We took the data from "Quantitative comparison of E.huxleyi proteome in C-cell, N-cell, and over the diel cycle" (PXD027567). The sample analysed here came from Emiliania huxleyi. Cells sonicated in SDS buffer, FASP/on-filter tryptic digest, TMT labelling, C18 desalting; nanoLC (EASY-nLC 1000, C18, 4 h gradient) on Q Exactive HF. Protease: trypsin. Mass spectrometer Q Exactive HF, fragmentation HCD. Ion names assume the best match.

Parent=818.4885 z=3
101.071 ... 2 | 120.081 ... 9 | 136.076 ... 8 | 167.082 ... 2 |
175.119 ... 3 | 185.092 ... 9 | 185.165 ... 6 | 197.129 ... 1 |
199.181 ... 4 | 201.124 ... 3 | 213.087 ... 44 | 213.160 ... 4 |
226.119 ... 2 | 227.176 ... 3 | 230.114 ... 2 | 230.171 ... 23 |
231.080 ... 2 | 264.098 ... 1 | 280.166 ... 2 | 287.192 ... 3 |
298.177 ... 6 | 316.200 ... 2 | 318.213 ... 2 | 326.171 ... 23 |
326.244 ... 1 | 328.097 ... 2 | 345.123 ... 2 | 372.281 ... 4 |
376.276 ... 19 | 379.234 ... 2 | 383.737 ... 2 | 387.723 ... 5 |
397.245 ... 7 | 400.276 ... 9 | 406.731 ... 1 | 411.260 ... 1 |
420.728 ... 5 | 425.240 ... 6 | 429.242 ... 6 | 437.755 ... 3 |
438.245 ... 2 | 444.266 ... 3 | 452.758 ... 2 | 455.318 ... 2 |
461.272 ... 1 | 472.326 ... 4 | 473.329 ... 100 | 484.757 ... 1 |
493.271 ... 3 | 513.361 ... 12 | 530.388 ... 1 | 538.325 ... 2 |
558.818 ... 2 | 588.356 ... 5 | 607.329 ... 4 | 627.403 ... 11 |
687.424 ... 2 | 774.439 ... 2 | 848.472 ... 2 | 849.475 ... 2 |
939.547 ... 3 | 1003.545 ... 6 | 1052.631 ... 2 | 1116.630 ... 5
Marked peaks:
m/z 376.28: y1+
m/z 473.33: y2+
m/z 588.36: y3+
m/z 687.42: y4+
m/z 287.19: b1+
m/z 400.28: b2+
m/z 513.36: b3+
m/z 627.40: b4+
m/z 774.44: b5+
m/z 1003.55: b7+
m/z 1116.63: b8+
m/z 455.32: y2-H2O+
m/z 939.55: b7-CH4SO+
m/z 1052.63: b8-CH4SO+
m/z 372.28: a2+
m/z 185.09: internal PD-CO
m/z 185.17: internal IV-CO
m/z 199.18: internal LI-CO
m/z 213.09: internal PD
m/z 213.16: internal IV
m/z 227.18: internal LI
m/z 230.11: internal TQ
m/z 326.17: internal IPD
m/z 326.24: internal IVI
m/z 425.24: internal PDIV
m/z 538.33: internal PDIVI
m/z 101.07: imm Q
m/z 230.17: tag ion
Sequence: (+229.16)-GLINM(+15.99)TQIPDIVILVDPK(+229.16)
Assignment confidence: high, 99%
Competing matches: none
Modified residues: a TMT 6/10/11-plex tag on the N-terminus, oxidation on M5 and a TMT 6/10/11-plex tag on K18 | Formula: C106[13C]8H195N23[15N]2O31S | Calculated monoisotopic mass: 2452.4381 Da | Error: +2.3 ppm | Intensity explained: 75% | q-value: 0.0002 | Organism: Emiliania huxleyi | Measured neutral mass: 2452.444 Da | Order taken from the database: T6-Q7, P9-L14